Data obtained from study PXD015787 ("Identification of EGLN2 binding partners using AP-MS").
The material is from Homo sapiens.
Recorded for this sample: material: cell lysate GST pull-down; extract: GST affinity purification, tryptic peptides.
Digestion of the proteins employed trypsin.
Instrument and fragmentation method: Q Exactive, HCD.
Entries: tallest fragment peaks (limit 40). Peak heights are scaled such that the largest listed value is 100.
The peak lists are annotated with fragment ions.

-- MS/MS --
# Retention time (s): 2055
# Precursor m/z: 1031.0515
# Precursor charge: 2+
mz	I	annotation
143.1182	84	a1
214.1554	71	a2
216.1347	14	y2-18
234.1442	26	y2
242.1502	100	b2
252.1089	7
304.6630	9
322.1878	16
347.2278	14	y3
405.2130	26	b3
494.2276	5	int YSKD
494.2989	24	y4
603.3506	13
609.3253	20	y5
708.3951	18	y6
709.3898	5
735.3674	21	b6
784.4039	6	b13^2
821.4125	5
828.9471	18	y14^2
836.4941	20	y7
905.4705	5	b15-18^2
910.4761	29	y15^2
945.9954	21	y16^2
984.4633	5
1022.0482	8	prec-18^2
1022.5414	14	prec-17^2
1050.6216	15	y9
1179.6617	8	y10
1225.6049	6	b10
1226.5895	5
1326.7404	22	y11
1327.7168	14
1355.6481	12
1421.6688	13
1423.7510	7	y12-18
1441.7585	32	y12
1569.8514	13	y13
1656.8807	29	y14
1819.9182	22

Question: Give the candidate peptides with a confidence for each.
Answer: (+57.02)-IAYSKDFETLKVDFLSK
Estimated confidence: 85%